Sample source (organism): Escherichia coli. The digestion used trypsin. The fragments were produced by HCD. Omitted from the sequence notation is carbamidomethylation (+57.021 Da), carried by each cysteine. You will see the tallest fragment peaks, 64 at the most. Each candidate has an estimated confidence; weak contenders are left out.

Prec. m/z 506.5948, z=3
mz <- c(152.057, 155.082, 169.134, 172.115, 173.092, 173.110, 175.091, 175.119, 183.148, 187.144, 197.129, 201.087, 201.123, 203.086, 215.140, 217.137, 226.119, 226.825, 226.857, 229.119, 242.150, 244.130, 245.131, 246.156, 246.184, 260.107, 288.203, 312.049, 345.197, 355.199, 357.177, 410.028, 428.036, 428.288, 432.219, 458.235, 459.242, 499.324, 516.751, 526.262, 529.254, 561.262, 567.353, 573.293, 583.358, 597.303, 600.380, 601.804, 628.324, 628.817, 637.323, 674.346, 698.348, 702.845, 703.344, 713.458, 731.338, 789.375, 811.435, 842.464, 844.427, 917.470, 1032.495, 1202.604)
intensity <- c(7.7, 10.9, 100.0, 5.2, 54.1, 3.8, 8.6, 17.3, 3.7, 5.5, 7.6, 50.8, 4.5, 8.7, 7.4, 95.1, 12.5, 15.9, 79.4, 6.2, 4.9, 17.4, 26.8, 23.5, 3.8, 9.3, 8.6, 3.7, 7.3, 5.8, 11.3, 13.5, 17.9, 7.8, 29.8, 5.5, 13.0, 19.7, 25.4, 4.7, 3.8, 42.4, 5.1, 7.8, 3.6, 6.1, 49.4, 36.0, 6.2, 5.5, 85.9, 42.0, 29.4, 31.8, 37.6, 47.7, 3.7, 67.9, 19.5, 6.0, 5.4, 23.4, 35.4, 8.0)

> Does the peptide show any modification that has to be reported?
No.

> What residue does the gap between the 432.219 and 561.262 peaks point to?
A gap of 129.043 fits glutamate (E), residue mass 129.043.

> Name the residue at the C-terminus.
Arginine, symbol R.

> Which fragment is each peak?
| m/z | ion |
|---|---|
| 175.119 | y1 +R |
| 246.156 | y2 +A |
| 432.219 | y4 +GE |
| 561.262 | y5 +E |
| 674.346 | y6 +I |
| 789.375 | y7 +D |
| 917.470 | y8 +K |
| 459.242 | y8++ |
| 1032.495 | y9 +D |
| 516.751 | y9++ |
| 573.293 | y10++ +I |
| 1202.604 | y11 +G |
| 601.804 | y11++ |
| 637.323 | y12++ +A |
| 702.845 | y13++ +M |
| 245.131 | b2 +IM |
| 844.427 | b8 |
| 217.137 | a2 |
| 173.092 | int. EA-CO |
| 175.091 | int. MA-CO |
| 201.087 | int. EA |
| 201.123 | int. ID-CO |
| 203.086 | int. MA |
| 229.119 | int. ID |
| 242.150 | int. AGI |
| 244.130 | int. DK |
| 260.107 | int. MAG |
| 357.177 | int. AGID |
| 703.344 | y13++ isotope |

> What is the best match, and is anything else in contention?
IMAGIDKDIEGEAR - 0.99

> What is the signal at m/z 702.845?
m/z 702.845: y13++, the last 13 residues (MAGIDKDIEGEAR), charge 2+.

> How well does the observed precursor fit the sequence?
The deviation from the calculated m/z of 506.5925 is +4.6 ppm.

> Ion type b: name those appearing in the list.
b2 and b8.